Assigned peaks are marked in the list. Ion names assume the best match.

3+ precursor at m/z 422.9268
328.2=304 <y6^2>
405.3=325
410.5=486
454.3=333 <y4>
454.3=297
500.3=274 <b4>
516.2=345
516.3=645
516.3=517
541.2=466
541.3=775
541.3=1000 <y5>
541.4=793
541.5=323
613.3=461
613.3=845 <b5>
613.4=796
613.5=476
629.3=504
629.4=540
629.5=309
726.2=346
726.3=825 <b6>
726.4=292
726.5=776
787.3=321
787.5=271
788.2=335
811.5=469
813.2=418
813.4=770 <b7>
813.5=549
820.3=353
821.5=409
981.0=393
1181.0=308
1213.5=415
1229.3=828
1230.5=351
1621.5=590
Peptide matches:
1) KEIELISPLPK 90%
Error: -0.7 ppm
Share of listed intensity explained: 22%
Cleavages seen: 4 of 10
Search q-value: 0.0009
Neutral mass: 1265.759 Da

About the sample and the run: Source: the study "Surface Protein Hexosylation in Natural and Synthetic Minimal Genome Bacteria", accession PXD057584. Species in the dataset: Mycoplasmoides genitalium G37 and Mycoplasma mycoides subsp. capri str. GM12. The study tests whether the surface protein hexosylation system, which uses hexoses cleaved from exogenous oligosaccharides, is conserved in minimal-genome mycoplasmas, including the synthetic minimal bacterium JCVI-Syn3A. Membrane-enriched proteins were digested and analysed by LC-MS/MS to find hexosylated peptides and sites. Experimental condition: strain: JCVI-Syn3A; material: membrane-enriched cell fraction; genotype: synthetic minimal genome; medium: SP4 medium with 3 mg/mL maltose; time: stationary phase; extract: trypsin/Lys-C digest, C18 cleanup. Proteins were proteolysed with trypsin. Source instrument: LTQ Orbitrap Velos Pro. Fragment tolerance: 0.5 m/z.